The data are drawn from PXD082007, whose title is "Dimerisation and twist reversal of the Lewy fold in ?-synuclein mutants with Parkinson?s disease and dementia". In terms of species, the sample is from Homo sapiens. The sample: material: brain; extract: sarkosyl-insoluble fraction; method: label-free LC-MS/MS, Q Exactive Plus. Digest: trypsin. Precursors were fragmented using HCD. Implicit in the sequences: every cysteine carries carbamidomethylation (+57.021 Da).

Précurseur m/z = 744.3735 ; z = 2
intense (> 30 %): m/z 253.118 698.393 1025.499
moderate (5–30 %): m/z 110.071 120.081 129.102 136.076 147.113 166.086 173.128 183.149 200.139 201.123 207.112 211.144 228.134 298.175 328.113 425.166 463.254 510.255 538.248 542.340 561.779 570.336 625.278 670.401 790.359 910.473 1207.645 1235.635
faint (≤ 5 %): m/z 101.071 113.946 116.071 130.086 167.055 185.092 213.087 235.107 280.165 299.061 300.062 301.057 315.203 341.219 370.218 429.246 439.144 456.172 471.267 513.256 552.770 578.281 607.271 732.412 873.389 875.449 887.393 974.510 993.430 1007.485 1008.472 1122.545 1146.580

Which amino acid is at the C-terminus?
Phenylalanine (F).

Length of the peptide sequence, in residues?
It has 13 residues.

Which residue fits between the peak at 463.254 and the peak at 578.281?
The gap is 115.027, which matches aspartate (D), residue mass 115.027.

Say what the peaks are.
y1+ +F: 166.086
y2+ +S: 253.118
y4+ +PI: 463.254
y5+ +D: 578.281
y7+ +PD: 790.359
b3+ +RNV: 370.218
b4+ +T: 471.267
b5+ +V: 570.336
b6+ +Q: 698.393
b8+ +PD: 910.473
b9+ +D: 1025.499
b9++: 513.256
b10+ +P: 1122.545
b10++: 561.779
b11+ +I: 1235.635
y2-H2O+: 235.107
b9-H2O+: 1007.485
b9-NH3+: 1008.472
b10-H2O++: 552.770
a5+: 542.340
a6+: 670.401
a11+: 1207.645
int(VT-CO): 173.128
int(PI-CO): 183.149
int(PD-CO): 185.092
int(VQ-CO): 200.139
int(VT): 201.123
int(PI): 211.144
int(PD): 213.087
int(VQ): 228.134
int(PIS-H2O): 280.165
int(PIS): 298.175
int(PDD): 328.113
int(PDDP): 425.166
int(QPDD): 456.172
int(PDDPI): 538.248
int(PDDPIS): 625.278
imm(Q): 101.071
imm(F): 120.081

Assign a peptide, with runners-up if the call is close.
RNVTVQPDDPISF
Reliability: 99%

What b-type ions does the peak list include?
b3, b4, b5, b6, b8, b9, b10 and b11.

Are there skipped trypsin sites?
missed=1; after R1.

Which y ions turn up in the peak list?
y1, y2, y4, y5 and y7.

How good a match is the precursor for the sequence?
By calculation the m/z is 744.3781, which means an error of -6.2 ppm.